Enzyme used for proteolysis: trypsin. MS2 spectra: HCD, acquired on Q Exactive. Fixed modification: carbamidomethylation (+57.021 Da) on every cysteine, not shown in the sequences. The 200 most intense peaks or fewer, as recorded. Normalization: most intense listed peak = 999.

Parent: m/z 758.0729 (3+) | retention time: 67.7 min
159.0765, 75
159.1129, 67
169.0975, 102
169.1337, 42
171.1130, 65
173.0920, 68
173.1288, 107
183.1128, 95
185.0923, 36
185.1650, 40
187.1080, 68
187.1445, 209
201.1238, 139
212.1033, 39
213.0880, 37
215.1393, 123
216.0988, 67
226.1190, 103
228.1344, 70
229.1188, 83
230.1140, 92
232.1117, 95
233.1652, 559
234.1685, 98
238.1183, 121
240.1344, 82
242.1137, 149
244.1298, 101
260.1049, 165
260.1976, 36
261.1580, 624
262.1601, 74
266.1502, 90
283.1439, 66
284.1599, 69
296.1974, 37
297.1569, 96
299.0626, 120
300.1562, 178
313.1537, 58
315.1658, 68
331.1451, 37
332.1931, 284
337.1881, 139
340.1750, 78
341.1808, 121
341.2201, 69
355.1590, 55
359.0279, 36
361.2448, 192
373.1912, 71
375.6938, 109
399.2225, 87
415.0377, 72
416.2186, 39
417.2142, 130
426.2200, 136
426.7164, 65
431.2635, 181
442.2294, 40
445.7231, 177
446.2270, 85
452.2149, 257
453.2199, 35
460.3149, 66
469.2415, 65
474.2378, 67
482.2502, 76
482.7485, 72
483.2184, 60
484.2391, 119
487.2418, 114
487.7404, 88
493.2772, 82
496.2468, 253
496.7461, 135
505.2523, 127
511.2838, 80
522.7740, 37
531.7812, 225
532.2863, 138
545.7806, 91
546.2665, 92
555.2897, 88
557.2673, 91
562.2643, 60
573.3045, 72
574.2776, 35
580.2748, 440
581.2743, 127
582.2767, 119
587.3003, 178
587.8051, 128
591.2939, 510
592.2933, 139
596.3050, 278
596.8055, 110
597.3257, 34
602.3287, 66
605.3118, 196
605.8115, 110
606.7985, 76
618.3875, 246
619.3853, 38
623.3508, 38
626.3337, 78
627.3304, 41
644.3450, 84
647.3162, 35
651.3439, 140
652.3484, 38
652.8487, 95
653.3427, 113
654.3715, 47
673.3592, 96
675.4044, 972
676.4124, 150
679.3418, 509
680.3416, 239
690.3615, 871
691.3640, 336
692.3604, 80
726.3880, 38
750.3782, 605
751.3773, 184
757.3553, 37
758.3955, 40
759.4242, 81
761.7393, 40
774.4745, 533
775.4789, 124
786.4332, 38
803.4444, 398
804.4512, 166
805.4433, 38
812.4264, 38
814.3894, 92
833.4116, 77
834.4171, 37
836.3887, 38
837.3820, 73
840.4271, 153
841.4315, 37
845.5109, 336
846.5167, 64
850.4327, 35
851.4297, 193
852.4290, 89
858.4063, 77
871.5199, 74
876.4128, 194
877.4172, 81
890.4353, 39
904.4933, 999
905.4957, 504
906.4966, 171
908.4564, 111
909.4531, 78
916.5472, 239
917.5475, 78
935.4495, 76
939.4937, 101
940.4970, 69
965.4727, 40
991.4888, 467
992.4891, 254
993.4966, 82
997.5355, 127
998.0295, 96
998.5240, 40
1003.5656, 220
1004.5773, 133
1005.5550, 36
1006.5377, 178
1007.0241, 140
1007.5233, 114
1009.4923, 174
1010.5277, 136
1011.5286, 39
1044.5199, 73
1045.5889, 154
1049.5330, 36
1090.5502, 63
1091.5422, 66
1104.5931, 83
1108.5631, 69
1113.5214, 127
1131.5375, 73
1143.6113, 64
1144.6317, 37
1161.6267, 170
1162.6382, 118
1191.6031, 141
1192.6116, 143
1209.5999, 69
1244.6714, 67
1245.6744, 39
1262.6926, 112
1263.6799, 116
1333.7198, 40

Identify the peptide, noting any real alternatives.
  IFPPAADQVATGTVTIVCVANK - confident

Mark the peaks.
int ATG-18 = 212.1033, int ATG = 230.1140, a2 = 233.1652, a2 M+1 = 234.1685, int PAA = 240.1344, y2-17 = 244.1298, b2 = 261.1580, b2 M+1 = 262.1601, int PPA = 266.1502, y3-17 = 315.1658, int CVA = 331.1451, y3 = 332.1931, int PPAA = 337.1881, int PAAD = 355.1590, int IVC = 373.1912, y4 = 431.2635, int PPAAD = 452.2149, int PPAAD M+1 = 453.2199, int TIVC = 474.2378, int PAADQ = 483.2184, y9-18^2 = 493.2772, y5-17 = 574.2776, int PPAADQ = 580.2748, int PPAADQ M+1 = 581.2743, y5 = 591.2939, y5 M+1 = 592.2933, y6 = 690.3615, y6 M+1 = 691.3640, y7-17 = 786.4332, y7 = 803.4444, y7 M+1 = 804.4512, a8 = 812.4264, b8 = 840.4271, b8 M+1 = 841.4315, y8 = 904.4933, y8 M+1 = 905.4957, y8 M+2 = 906.4966, b9 = 939.4937, b9 M+1 = 940.4970, y20-18^2 = 997.5355, y20-18^2 M+1 = 998.0295, y20-18^2 M+2 = 998.5240, y9 = 1003.5656, y9 M+1 = 1004.5773, y20^2 = 1006.5377, b10 = 1010.5277, b10 M+1 = 1011.5286, y10 = 1104.5931, y11-18 = 1143.6113, y11 = 1161.6267, y11 M+1 = 1162.6382, y12-18 = 1244.6714, y12-18 M+1 = 1245.6744, y12 = 1262.6926, y13 = 1333.7198

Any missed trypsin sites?
No site was missed.

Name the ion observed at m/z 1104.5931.
At m/z 1104.5931: y10, corresponding to the last 10 residues (TVTIVCVANK), charge 1+.